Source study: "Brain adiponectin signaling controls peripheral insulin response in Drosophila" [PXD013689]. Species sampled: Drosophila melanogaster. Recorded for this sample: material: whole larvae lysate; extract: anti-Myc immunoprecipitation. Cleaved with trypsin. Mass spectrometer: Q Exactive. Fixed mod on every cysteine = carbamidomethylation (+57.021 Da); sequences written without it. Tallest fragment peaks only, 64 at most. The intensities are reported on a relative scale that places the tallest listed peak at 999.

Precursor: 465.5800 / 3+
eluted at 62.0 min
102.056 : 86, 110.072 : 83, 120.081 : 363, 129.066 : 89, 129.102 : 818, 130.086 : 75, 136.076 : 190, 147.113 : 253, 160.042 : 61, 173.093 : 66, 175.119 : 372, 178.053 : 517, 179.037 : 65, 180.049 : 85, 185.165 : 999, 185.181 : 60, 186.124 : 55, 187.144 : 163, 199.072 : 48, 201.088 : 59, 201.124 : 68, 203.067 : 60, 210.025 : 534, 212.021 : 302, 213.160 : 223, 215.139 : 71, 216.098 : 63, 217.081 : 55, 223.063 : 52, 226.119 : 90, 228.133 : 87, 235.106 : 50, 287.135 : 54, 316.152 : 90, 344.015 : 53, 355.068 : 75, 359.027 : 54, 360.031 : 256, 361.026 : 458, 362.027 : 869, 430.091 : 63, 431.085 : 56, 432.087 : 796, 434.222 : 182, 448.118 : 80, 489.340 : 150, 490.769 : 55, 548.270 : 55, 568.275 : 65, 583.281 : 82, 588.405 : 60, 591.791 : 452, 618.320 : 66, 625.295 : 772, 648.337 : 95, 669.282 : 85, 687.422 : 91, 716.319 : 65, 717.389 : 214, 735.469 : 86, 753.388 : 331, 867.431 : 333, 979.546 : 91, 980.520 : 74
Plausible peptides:
- VLSDLNKGTYER 99%
Calculated monoisotopic mass: 1393.7201 Da
Error: -1.4 ppm
Share of listed intensity explained: 36%
Bond coverage: 9 of 11
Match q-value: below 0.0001
From protein: ATP-binding cassette sub-family D member 3 (Abcd3, Q9VWC8)
Location: 401-412
Fragment annotation: a2 185.165 | y5 625.295 | y10++ 591.791 | y1 175.119 | y7 867.431 | y6 753.388 | b2 213.160 | imm Y 136.076 | y7++ 434.222 | y11++ 648.337 | internal LSD 316.152 | imm E 102.056 | y10-NH3++ 583.281 | y8 980.520 | y4 568.275 | y8++ 490.769 | y9++ 548.270 | y2-NH3 287.135